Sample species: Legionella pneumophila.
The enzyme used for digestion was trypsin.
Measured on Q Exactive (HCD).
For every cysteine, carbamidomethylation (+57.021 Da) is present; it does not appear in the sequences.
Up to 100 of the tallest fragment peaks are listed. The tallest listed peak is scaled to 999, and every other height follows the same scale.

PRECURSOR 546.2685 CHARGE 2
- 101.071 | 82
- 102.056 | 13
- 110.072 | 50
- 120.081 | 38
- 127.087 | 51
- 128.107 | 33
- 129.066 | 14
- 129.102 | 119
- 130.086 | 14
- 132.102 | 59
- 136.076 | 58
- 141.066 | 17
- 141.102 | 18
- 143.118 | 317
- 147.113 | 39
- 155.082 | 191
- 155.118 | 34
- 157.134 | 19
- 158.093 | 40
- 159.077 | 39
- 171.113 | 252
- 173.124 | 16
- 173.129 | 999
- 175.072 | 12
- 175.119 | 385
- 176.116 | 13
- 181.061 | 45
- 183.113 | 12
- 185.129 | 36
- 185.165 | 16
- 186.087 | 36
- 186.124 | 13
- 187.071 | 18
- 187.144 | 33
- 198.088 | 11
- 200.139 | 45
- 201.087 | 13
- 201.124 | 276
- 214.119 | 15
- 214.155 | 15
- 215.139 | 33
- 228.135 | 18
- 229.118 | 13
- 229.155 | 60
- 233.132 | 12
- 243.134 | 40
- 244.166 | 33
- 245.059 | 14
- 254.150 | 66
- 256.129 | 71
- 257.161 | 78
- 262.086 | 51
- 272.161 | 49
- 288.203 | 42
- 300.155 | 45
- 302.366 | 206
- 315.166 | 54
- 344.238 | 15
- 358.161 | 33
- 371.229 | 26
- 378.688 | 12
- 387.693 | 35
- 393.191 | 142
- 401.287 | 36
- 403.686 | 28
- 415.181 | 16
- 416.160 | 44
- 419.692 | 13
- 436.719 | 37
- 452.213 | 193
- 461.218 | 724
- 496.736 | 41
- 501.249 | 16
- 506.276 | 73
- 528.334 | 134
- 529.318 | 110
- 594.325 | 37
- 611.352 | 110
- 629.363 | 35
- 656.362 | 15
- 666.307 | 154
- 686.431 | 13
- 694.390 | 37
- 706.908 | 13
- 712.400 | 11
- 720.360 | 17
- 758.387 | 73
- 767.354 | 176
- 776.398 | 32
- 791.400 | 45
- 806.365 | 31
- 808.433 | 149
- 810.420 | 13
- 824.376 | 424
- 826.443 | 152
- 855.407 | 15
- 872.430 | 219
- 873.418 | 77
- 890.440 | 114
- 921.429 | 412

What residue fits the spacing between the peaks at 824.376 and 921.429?
Gap of 97.053 observed, consistent with residue mass 97.053 for proline (P).

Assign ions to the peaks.
y1 (175.119), y3 (393.191), y4 (506.276), y5 (666.307), y6 (767.354), y7 (824.376), y8 (921.429), y8 2+ (461.218), y9 2+ (496.736), b2 (171.113), y1-NH3 (158.093), y7-H2O (806.365), y7-H2O 2+ (403.686), y8-H2O 2+ (452.213), a2 (143.118), int. PGT (256.129), int. PGTC (416.160)

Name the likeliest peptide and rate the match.
VAPGTCISMR
Posterior probability: 0.90

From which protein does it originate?
Monooxygenase (C3928_04825, A0A2S6F1P4), residues 208 to 217 (other genes whose proteins hold it: 4).

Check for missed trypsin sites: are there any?
Missed cleavages: none.

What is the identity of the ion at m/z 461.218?
m/z 461.218 corresponds to y8 2+, i.e. the last 8 residues (PGTCISMR), charge 2+.

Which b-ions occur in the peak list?
b2.